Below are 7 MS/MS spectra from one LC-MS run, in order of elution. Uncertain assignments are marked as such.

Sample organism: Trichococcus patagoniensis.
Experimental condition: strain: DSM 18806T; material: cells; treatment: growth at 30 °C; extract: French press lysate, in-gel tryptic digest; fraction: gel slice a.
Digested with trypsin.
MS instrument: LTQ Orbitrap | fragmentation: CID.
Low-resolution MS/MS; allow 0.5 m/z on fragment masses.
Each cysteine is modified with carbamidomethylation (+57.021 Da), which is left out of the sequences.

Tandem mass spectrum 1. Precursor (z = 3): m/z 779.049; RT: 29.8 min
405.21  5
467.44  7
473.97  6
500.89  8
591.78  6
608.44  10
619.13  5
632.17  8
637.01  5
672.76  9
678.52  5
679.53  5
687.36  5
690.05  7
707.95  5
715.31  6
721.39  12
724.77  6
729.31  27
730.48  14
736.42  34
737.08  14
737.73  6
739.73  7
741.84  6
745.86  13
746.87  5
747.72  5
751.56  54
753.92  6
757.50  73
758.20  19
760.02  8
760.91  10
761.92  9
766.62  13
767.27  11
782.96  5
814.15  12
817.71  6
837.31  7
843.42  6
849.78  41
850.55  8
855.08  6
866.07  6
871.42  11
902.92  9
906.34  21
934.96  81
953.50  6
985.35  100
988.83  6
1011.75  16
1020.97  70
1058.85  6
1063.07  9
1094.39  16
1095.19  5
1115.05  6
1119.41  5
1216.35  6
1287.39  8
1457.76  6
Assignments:
608.44  y5
679.53  y6 +A
766.62  y7 +S
500.89  y9^2 +SM[+15.9949]
1457.76  y14
729.31  y14^2
849.78  y17^2 +AGI
906.34  y18^2 +I
934.96  y19^2 +G
985.35  y20^2 +T
1020.97  y21^2 +A
1119.41  b12
Top hit: M[+31.9898]MATGIAGIGLATDSM[+15.9949]SAVKYAK
Certainty: low, 45%
Other possibilities: MM[+31.9898]ATGIAGIGLATDSM[+15.9949]SAVKYAK - low, 40%

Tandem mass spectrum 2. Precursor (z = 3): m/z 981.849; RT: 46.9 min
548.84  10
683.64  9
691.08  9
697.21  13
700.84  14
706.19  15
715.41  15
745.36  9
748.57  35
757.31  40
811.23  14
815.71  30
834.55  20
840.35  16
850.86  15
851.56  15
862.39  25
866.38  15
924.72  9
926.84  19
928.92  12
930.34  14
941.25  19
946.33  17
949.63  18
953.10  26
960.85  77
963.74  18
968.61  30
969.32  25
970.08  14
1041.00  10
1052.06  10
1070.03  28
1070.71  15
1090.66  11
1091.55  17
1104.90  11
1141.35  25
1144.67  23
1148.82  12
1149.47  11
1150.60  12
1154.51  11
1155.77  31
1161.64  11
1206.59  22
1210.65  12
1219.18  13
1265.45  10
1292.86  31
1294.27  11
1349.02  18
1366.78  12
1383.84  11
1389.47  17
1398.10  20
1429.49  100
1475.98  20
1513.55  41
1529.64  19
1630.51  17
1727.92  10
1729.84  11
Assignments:
1429.49  y13
715.41  y13^2
928.92  y17^2
700.84  b12^2
1513.55  b13 +I
757.31  b13^2
926.84  b16^2 +PIE
1041.00  b18^2 +EV
1148.82  b20^2 +ES
1292.86  b23^2 +AES
1349.02  b24^2 +I
748.57  b13-18^2 or b13-17^2
862.39  y8 or b15^2
969.32  b8-18 or y18-18^2
Top hit: QLMQFKPNVQDAIPIEEVESAESIVK via the M+1 peak
Certainty: fairly high, 90%

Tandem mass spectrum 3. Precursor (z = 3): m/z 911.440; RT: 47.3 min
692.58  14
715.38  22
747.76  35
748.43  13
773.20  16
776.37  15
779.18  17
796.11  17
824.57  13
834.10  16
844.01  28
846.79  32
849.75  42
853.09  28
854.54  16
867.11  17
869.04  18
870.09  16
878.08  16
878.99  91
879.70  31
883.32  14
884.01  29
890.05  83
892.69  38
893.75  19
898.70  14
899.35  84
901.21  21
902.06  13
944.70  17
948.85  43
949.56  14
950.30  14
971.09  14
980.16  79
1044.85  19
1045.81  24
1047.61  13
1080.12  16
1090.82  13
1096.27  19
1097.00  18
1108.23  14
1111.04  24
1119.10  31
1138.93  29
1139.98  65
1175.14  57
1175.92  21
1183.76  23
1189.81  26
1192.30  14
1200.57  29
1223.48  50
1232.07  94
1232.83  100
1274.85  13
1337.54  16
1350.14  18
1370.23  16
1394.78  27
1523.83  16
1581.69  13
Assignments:
779.18  y7
949.56  y9 +GI
1394.78  y13
944.70  y18^2
980.16  y19^2 +A
1045.81  y20^2 +M
1096.27  y21^2 +T
1139.98  y22^2 +S
1175.14  y23^2 +A
1232.07  y24^2 +N
773.20  b7
901.21  b9 +AG
1119.10  b11 +M[+15.9949]A
1337.54  b13 +FA
902.06  b9 13C
Top hit: MHNASTMAGM[+15.9949]AFANAFLGISHSIAHK via the M+1 peak
Certainty: fairly high, 95%

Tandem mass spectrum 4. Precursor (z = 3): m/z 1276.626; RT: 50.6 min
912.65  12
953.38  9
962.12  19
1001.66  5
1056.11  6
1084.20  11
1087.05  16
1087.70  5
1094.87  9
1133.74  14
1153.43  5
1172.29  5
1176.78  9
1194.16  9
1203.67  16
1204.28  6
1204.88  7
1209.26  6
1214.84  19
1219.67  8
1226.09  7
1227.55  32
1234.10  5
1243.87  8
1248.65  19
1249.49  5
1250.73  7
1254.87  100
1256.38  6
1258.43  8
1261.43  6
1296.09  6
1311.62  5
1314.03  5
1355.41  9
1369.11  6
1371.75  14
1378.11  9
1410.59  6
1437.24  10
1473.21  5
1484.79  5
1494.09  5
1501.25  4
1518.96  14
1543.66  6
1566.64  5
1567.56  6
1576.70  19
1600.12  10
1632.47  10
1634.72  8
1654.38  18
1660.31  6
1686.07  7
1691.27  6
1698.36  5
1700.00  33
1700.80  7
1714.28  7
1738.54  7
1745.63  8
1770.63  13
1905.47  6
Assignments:
1410.59  y13
912.65  y16^2 +HEM[+15.9949]
962.12  y17^2 +V
1087.05  y19^2 +HI
1194.16  y21^2 +VD
1518.96  y26^2
1576.70  y27^2 +D
1714.28  y29^2 +FE
1770.63  y30^2 +L
1214.84  y31^3 +T
1311.62  b11
1371.75  b24^2
1700.00  b29^2
1133.74  b29^3
1203.67  b31^3 +PL
1227.55  b32^3 +A
953.38  y8 or b8
1378.11  y24-17^2 or y24-18^2
1437.24  y25^2 or b25^2
Top hit: ALTLFEDYTQEQVDHIVHEM[+15.9949]ALAAMEQHMPLAK via the M+2 peak
Certainty: fairly high, 85%
Other possibilities: ALTLFEDYTQEQVDHIVHEMALAAM[+15.9949]EQHMPLAK via the M+2 peak - very low, 5%; ALTLFEDYTQEQVDHIVHEMALAAMEQHM[+15.9949]PLAK via the M+2 peak - very low, 5%

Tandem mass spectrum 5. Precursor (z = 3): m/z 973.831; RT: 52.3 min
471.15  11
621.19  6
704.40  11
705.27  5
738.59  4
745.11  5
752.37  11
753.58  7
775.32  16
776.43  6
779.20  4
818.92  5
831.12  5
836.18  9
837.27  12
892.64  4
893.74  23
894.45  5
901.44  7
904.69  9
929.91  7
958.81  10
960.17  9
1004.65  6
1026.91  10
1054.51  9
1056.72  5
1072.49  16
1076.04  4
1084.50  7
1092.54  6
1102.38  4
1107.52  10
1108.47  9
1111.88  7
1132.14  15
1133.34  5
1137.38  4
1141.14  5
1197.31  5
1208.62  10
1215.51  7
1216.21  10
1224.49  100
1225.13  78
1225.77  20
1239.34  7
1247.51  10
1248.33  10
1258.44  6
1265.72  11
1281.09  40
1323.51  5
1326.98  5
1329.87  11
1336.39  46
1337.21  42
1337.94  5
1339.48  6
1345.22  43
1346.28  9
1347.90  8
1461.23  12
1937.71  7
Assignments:
704.40  y6
775.32  y7 +A
1247.51  y11
831.12  y15^2
904.69  y16^2 +F
1026.91  y18^2 +DE
1224.49  y22^2
1281.09  y23^2 +L
1345.22  y24^2 +Q
471.15  b4
752.37  b7 +PAL
1258.44  b11
836.18  b15^2
893.74  b16^2 +D
958.81  b17^2 +E
1072.49  b19^2 +EV
1265.72  b23^2
960.17  y17-18^2
1215.51  y22-18^2
621.19  b6-18
1329.87  b24^2 or b12
705.27  y6 13C
776.43  y7 13C
1248.33  y11 13C
Top hit: TKQLPALDDEFAKDVDEEVASLDELK via the M+1 peak
Certainty: high, 99%

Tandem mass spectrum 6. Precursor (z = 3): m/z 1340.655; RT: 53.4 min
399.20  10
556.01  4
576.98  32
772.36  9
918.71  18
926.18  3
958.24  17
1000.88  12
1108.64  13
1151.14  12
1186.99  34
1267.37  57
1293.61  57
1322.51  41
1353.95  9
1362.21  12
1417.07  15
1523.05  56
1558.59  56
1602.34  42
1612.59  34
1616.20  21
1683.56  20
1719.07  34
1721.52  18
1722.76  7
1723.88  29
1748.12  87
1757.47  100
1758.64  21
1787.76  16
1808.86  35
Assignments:
576.98  y5
1721.52  y15
1151.14  y21^2
1186.99  y22^2 +A
1293.61  y24^2 +N[+0.9840]V
1523.05  y28^2
1558.59  y29^2 +A
1723.88  y32^2 +AQM
1616.20  b31^2
1757.47  b34^2 +VLA
556.01  b6-18
958.24  b10-17
772.36  y7-17 or y14-18^2
Top hit: SVNTATAQMAQIFAN[+0.9840]VASSQYGGCSADRVDEVLAPYAR
Certainty: low, 55%
Other possibilities: SVNTATAQMAQIFANVASSQ[+0.9840]YGGCSADRVDEVLAPYAR - very low, 20%; SVNTATAQMAQ[+0.9840]IFANVASSQYGGCSADRVDEVLAPYAR - very low, 5%; something unlisted - very low, 20%

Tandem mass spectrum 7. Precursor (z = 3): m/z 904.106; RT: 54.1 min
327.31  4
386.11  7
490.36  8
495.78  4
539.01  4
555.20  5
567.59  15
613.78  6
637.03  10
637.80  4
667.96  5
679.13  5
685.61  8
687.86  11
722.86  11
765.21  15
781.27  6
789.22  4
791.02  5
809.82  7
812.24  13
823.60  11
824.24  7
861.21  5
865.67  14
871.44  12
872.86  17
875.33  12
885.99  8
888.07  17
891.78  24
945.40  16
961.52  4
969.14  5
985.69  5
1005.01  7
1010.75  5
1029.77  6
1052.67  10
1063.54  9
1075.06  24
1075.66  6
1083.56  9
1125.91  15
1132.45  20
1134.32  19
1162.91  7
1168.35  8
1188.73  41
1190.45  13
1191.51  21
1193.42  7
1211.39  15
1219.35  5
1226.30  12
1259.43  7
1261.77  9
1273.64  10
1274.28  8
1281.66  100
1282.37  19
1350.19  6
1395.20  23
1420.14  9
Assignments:
1063.54  y8
1162.91  y20^2
555.20  b6
637.03  b12^2
722.86  b14^2 +DG
824.24  b16^2 +MA
888.07  b17^2 +Q
945.40  b18^2 +D
1075.06  b20^2 +MQ
1132.45  b21^2 +D
1188.73  b22^2 +L
1281.66  b23^2 +W
1134.32  y9 or y19^2
Top hit: AAELGITPKEYVDGMAQDMQDLWK via the M+1 peak
Certainty: high, 99%